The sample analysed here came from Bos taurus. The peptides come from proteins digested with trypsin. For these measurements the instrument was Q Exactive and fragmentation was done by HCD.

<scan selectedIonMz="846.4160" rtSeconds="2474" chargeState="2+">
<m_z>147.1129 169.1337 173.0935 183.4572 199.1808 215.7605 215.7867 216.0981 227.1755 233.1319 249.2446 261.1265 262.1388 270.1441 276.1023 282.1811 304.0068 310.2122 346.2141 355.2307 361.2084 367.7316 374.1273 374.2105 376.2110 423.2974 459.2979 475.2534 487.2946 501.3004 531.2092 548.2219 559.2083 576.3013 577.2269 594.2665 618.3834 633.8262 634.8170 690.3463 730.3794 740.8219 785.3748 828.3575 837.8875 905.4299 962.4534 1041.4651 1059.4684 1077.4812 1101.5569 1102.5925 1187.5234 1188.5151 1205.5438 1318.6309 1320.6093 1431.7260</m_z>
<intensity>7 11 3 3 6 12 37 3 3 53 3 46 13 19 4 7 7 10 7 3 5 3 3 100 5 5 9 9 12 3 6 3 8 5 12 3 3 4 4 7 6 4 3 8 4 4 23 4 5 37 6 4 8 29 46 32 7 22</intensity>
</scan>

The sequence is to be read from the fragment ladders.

Charge 2+ and m/z 846.4160 put the neutral mass of the precursor at 1690.817 Da.

y ions, from the C-terminus, starting at water plus a proton (19.018):
y1 147.1129: +128.0951 = K
y2 262.1388: +115.0259 = D
y3 361.2084: +99.0696 = V
y4 475.2534: +114.0450 = N
y5 576.3013: +101.0479 = T
y6 690.3463: +114.0450 = N
y8 905.4299: +215.0836 = tentatively N + T, or Q + S, order unknown
y9 962.4534: +57.0235 = G
y10 1077.4812: +115.0278 = D
y11 1205.5438: +128.0626 = Q
y12 1318.6309: +113.0871 = L/I
y13 1431.7260: +113.0951 = L/I
The gap from the last y ion to the whole peptide (MH+) is 260.10, which corresponds to tentatively E + M, or P + Y, order unknown

b-ion ladder, read starting at the N-terminus, from a single proton (1.007):
b2 261.1265: +260.1192 = tentatively L/I + M(+15.99), or P + Y, order unknown
b3 374.2105: +113.0840 = L/I
b4 487.2946: +113.0841 = L/I
b6 730.3794: +243.0848 = tentatively D + Q, or E + N, or G + W, order unknown

The steps fix <gap 260.1192>LLQDG<gap 215.0836>NTNVDK, where a mass stands for residues that they leave open. Any L could be I.

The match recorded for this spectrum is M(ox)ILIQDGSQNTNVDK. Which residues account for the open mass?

Gap 260.1192 -> M(ox)I (260.119)
Gap 215.0836 -> SQ (215.091)
The whole peptide comes to 1690.820 Da, against 1690.817 measured.

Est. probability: 99%
What each peak is: 374.2105 [b3+]; 233.1319 [a2+]; 261.1265 [b2+]; 1205.5438 [y11+]; 1077.4812 [y10+]; 1318.6309 [y12+]; 1188.5151 [y11-NH3+]; 962.4534 [y9+]; 1431.7260 [y13+]; 262.1388 [y2+]; 487.2946 [b4+]; 310.2122 [b3-CH4SO+]; 475.2534 [y4+]; 459.2979 [a4+]; 1187.5234 [y11-H2O+]; 147.1129 [y1+]; 346.2141 [a3+]; 690.3463 [y6+]; 199.1808 [internal IL-CO]; 730.3794 [b6+]; 576.3013 [y5+]; 1059.4684 [y10-H2O+]; 423.2974 [b4-CH4SO+]; 361.2084 [y3+]; 905.4299 [y8+]; 216.0981 [internal SQ]; 227.1755 [internal IL]; 594.2665 [y11-H2O++]